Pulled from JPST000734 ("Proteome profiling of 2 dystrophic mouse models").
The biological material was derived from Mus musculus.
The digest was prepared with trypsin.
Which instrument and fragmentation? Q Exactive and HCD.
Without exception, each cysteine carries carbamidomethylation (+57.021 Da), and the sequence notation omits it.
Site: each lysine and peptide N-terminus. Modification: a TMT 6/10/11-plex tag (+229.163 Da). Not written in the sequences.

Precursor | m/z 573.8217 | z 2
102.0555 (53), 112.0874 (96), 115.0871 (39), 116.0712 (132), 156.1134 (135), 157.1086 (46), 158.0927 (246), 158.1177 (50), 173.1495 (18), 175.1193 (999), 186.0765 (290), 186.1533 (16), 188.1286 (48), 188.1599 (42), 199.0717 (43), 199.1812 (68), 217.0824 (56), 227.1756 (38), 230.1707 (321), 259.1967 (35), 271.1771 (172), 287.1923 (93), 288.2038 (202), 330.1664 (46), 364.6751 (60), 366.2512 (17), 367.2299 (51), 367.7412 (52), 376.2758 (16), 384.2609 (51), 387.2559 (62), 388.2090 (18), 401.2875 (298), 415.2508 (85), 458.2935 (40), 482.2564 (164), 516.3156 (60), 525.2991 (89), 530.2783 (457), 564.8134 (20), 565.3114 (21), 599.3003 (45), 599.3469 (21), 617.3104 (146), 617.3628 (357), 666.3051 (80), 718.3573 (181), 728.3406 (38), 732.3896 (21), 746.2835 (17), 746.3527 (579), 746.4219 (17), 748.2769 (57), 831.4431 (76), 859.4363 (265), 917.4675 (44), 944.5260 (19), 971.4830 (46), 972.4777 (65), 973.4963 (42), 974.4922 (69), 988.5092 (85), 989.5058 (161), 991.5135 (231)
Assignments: 102.0555 Imm-E | 112.0874 Imm-R-NH3 | 157.1086 y1-H2O | 158.0927 y1-NH3 | 175.1193 y1 | 199.0717 SE-H2O internal | 199.1812 LL-CO internal | 217.0824 SE internal | 227.1756 LL internal | 230.1707 cleaved tag | 259.1967 a1 | 271.1771 y2-NH3 | 287.1923 b1 | 288.2038 y2 | 330.1664 SEL internal | 384.2609 y3-NH3 | 387.2559 a2 | 401.2875 y3 | 415.2508 b2 | 530.2783 b3 | 564.8134 precursor-H2O^2 | 565.3114 precursor-NH3^2 | 599.3003 b4-H2O | 599.3469 y5-H2O | 617.3104 b4 | 617.3628 y5 | 718.3573 a5 | 728.3406 b5-H2O | 732.3896 y6 | 746.3527 b5 | 831.4431 a6 | 859.4363 b6
Proposed sequence: GQDSELLR
Probability: 99%
Modifications: only the fixed ones; Chemical formula: C45[13C]4H84N13[15N]O17; Calculated mass: 1145.6243 Da; Precursor mass error: +3.9 ppm; Intensity explained: 70%; Precursor neutral mass: 1145.629 Da; Order taken from the database: none